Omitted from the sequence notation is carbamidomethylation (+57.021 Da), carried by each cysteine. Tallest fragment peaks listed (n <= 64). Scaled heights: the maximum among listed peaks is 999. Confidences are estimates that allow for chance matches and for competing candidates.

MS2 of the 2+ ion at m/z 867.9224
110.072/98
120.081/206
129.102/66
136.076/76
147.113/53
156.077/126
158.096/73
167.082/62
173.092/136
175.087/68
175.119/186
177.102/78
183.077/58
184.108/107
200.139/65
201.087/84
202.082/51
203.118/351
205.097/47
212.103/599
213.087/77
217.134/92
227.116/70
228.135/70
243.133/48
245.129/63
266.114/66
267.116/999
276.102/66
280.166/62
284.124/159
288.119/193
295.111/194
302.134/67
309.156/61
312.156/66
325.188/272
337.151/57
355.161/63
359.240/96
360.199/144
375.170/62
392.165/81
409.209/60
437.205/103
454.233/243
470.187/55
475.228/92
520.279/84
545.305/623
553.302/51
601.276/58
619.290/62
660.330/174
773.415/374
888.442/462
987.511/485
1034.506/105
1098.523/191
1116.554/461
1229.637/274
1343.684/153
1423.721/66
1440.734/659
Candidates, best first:
1. M[Oxidation]FPNLEVDIDGELAR, probability 99%
Elemental formula: C75H119N19O26S
Calculated mass: 1733.8294 Da
Precursor error: +0.5 ppm
Bond coverage: 11 of 14
Species: Spodoptera frugiperda
Residues whose order the peaks leave open: M1-F2, G11-E12, L13-A14
What each peak is: 267.116 = a2, 1440.734 = y13, 545.305 = y5, 212.103 = internal-PN, 987.511 = y9, 888.442 = y8, 1116.554 = y10, 773.415 = y7, 1229.637 = y11, 325.188 = internal-PNL, 454.233 = internal-PNLE, 120.081 = Imm-F, 295.111 = b2, 175.119 = y1, 660.330 = y6, 1343.684 = y12, 184.108 = internal-PN-CO, 359.240 = y3, 217.134 = internal-FP-CO, 392.165 = b3, 228.135 = internal-NL, 200.139 = internal-NL-CO, 245.129 = internal-FP, 619.290 = b5, 601.276 = b5-H2O, 553.302 = internal-PNLEV, 243.133 = internal-LE

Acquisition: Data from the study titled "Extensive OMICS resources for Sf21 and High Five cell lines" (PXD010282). The study's record names Spodoptera frugiperda and Trichoplusia ni. The sample: strain: Sf21; material: cells; extract: tryptic peptides, high pH reversed-phase prefractionated; method: MaxQuant Andromeda peak list, HCD FTMS. Enzyme: trypsin. Processing: isotope clusters collapsed and converted to charge 1; other peaks left as measured.